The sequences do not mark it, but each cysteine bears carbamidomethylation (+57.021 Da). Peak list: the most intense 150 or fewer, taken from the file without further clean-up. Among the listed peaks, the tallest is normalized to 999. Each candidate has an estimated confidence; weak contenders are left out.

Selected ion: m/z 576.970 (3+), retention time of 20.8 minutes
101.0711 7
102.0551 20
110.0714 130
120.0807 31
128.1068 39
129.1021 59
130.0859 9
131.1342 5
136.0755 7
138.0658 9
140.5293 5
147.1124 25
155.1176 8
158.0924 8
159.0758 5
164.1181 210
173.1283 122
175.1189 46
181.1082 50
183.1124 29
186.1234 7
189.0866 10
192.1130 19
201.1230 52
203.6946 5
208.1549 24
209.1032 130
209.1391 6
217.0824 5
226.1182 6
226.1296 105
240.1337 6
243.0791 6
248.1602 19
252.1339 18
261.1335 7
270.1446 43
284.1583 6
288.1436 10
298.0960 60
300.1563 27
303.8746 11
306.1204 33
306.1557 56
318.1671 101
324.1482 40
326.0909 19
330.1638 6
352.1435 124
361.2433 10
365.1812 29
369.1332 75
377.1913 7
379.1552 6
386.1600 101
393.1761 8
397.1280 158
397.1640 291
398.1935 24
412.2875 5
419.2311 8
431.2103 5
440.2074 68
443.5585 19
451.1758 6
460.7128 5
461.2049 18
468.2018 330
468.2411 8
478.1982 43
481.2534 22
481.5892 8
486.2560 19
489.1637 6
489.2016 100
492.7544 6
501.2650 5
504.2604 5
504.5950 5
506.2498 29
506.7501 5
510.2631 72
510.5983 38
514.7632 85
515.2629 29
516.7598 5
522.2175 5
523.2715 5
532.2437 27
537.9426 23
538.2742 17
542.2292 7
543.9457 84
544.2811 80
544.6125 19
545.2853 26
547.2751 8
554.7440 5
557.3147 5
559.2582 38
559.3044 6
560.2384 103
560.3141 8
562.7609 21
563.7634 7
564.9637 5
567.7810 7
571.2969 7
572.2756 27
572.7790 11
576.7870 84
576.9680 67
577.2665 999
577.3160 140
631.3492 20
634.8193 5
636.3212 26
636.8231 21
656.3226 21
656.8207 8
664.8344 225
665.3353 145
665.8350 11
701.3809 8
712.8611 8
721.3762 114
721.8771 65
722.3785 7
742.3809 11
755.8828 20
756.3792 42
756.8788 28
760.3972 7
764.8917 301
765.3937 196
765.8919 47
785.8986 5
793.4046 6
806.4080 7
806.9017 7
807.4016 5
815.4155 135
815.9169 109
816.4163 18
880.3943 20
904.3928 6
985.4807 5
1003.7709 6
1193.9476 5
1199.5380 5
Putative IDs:
#1 VTSLGKDW(kyn)HRPCLR [fair, 80%]
Precursor neutral mass: 1727.888 Da
Annotation:
  175.1189 y1
  572.2756 y8^2
  636.3212 y9^2
  664.8344 y10^2
  721.3762 y11^2
  481.2534 y11^3
  764.8917 y12^2
  510.2631 y12^3
  815.4155 y13^2
  543.9457 y13^3
  201.1230 b2
  701.3809 b7
  514.7632 b9^2
  158.0924 y1-NH3
  431.2103 y3-NH3
  656.3226 y10-NH3^2
  712.8611 y11-NH3^2
  755.8828 y12-H2O^2
  756.3792 y12-NH3^2
  806.4080 y13-H2O^2
  183.1124 b2-H2O
  270.1446 b3-H2O
  506.2498 b9-NH3^2
  173.1283 a2
  571.2969 parent-NH3^3
  576.9680 parent^3
  110.0714 imm. H
  481.5892 y11^3 M+1
  506.7501 b9-NH3^2 M+1
  510.5983 y12^3 M+1
  515.2629 b9^2 M+1
  544.2811 y13^3 M+1
  544.6125 y13^3 M+2
  572.7790 y8^2 M+1
  636.8231 y9^2 M+1
  656.8207 y10-NH3^2 M+1
  665.3353 y10^2 M+1
  665.8350 y10^2 M+2
  721.8771 y11^2 M+1
  722.3785 y11^2 M+2
  756.8788 y12-NH3^2 M+1
  765.3937 y12^2 M+1
  765.8919 y12^2 M+2
  815.9169 y13^2 M+1
  816.4163 y13^2 M+2

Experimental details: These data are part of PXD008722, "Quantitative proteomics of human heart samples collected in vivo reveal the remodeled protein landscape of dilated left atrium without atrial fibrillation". Species sampled: Homo sapiens. The sample: material: right atrium biopsy; clinical group: mitral valve regurgitation; fraction: 5. Enzymatic digestion was performed using trypsin. The spectra come from Q Exactive, and fragmentation was by HCD.